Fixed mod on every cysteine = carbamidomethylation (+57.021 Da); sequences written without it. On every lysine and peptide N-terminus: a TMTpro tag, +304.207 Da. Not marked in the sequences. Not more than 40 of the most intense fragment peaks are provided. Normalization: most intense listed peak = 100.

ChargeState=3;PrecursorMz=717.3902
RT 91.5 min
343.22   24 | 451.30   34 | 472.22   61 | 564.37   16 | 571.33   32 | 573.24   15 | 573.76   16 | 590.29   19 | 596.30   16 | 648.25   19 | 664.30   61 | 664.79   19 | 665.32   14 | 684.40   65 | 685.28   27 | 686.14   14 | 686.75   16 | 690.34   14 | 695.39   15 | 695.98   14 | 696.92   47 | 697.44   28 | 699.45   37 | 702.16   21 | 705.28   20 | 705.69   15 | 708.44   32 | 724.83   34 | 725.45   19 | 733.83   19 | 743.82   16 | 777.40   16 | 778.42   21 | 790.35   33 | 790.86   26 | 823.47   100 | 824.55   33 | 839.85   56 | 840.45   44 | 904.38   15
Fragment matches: 343.22 = y3, 472.22 = y4, 571.33 = y5, 590.29 = b8^2, 596.30 = b3, 664.30 = y12^2, 684.40 = y6, 685.28 = y6 M+1, 695.39 = b4, 733.83 = b11^2, 778.42 = y14^2, 790.35 = b12^2, 823.47 = b5, 824.55 = b5 M+1, 839.85 = b13^2
Assignment: SFGVQPCVSTVLVEPAR
Confidence in the match: probable, 90%
Modifications: only the fixed ones | Elemental formula: C89[13C]7H157N23[15N]2O28S | Theoretical neutral mass: 2149.1526 Da | Intensity explained: 51% | Order taken from the database: S1-G3, P6-V8, S9-V11, P15-R17

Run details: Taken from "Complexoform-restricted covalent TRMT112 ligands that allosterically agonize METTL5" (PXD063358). Species: Homo sapiens. Experimental condition: strain: Ramos; material: cells; extract: streptavidin enrichment of probe-labelled proteins (protein-directed ABPP); method: TMT multiplex, MS3, Orbitrap; multiplexed conditions: DMSO or competitors FWG-1A, FWG-1B, FWG-2A, FWG-2B (50 µM, 3 h) followed by alkyne probes FWG-3A, FWG-3B, FWG-4A, FWG-4B (10 µM, 1 h); fraction: 08. Digested with trypsin. MS/MS fragmentation: CID. Fragment tolerance: 0.5 m/z.